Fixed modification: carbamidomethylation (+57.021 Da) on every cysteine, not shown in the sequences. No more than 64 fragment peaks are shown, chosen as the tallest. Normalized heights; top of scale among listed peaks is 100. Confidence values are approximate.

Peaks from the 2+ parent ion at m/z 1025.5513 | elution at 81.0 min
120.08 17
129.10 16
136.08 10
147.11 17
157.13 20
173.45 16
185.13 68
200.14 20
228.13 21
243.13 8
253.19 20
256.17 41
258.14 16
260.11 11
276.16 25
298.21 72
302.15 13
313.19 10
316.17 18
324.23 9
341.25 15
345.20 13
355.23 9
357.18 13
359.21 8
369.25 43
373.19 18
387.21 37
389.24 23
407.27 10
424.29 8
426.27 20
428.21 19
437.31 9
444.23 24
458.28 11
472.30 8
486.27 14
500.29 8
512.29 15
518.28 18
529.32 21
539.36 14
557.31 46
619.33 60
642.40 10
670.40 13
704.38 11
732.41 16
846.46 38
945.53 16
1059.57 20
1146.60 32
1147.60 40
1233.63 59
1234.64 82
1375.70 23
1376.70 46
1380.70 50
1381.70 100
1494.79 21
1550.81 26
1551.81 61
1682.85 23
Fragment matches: y1 = 147.11 | y2 = 276.16 | y3 = 389.24 | y4 = 518.28 | y5 = 619.33 | y6 = 732.41 | y7 = 846.46 | y8 = 945.53 | y9 = 1059.57 | y10 = 1146.60 | y11 = 1233.63 | y12 = 1380.70 | y14 = 1550.81 | b2 = 185.13 | b3 = 298.21 | b4 = 369.25 | b5 = 500.29 | b6 = 557.31 | b7 = 670.40 | y1-H2O = 129.10 | y2-H2O = 258.14 | a2 = 157.13 | a4 = 341.25 | a5 = 472.30 | a6 = 529.32 | a7 = 642.40 | int NI-CO = 200.14 | int NI = 228.13 | int EI = 243.13 | int ALA = 256.17 | int AMG = 260.11 | int MGL = 302.15 | int LAM = 316.17 | int LAMG = 373.19 | int ALAM = 387.21 | imm F = 120.08 | y10 M+1 = 1147.60 | y11 M+1 = 1234.64
First choice: IALAMGLFSSNVNITEIEK
Confidence in the match: confident
Formula: C91H152N22O29S; Precursor mass error: +3.1 ppm; Explained intensity: 67%; Bond coverage: 17 of 18; Source protein: Phosphate acetyltransferase (pta, A0AA86DY27); Precursor neutral mass: 2049.088 Da

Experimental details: The study's record names Sulfurospirillum multivorans and Sulfurospirillum cavolei NBRC 109482. Recorded for this sample: material: cells; extract: crude extract, short SDS gel cleanup. The proteins underwent trypsin digestion. MS/MS on Orbitrap Fusion, fragmentation by HCD.